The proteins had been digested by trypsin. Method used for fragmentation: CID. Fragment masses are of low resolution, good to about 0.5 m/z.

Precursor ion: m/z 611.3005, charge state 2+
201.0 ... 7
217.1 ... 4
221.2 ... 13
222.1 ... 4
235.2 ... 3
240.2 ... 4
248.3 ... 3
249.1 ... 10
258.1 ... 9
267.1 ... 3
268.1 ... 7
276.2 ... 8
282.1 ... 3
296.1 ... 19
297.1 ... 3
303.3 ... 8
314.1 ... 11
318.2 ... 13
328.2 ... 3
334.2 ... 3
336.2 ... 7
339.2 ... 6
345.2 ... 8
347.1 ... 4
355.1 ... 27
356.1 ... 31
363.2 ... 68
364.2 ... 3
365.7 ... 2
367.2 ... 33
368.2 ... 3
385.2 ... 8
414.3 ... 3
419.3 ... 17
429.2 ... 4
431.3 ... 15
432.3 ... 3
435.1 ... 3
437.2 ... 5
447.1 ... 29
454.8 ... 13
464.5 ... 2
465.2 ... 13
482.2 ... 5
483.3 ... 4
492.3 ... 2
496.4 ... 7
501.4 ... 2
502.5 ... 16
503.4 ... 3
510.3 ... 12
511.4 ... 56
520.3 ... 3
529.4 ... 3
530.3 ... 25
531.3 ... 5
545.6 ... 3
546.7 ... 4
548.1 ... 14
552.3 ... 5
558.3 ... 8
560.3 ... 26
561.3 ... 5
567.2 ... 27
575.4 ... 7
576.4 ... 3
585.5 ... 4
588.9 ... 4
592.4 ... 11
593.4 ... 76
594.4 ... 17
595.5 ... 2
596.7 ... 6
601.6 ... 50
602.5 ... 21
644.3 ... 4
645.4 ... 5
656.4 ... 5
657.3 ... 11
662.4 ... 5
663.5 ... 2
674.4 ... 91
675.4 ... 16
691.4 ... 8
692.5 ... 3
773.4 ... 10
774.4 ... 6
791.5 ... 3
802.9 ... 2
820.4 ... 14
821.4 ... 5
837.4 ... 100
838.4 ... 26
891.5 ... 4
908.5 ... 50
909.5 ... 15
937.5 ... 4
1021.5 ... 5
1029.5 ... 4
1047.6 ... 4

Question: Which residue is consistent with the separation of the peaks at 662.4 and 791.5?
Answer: A gap of 129.1 fits glutamate (E), residue mass 129.0.

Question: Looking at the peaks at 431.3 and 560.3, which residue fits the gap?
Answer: Spacing 129.0 -> glutamate (E), residue mass 129.0.

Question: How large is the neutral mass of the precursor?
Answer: 1220.586 Da, the result of (m/z minus 1.00728) times 2.

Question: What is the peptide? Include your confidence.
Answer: EALAYNEQQR (probable, 90%)

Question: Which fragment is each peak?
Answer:
* 303.3 = y2+
* 431.3 = y3+
* 560.3 = y4+
* 674.4 = y5+
* 837.4 = y6+
* 419.3 = y6++
* 908.5 = y7+
* 454.8 = y7++
* 1021.5 = y8+
* 511.4 = y8++
* 201.0 = b2+
* 314.1 = b3+
* 385.2 = b4+
* 662.4 = b6+
* 791.5 = b7+
* 1047.6 = b9+
* 656.4 = y5-H2O+
* 657.3 = y5-NH3+
* 820.4 = y6-NH3+
* 367.2 = b4-H2O+
* 530.3 = b5-H2O+
* 644.3 = b6-H2O+
* 645.4 = b6-NH3+
* 773.4 = b7-H2O+
* 1029.5 = b9-H2O+
* 520.3 = a5+
* 368.2 = b4-H2O+ isotope
* 432.3 = y3+ isotope
* 531.3 = b5-H2O+ isotope
* 561.3 = y4+ isotope
* 663.5 = b6+ isotope
* 675.4 = y5+ isotope
* 821.4 = y6-NH3+ isotope
* 838.4 = y6+ isotope
* 909.5 = y7+ isotope

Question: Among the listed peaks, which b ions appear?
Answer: b2, b3, b4, b6, b7 and b9.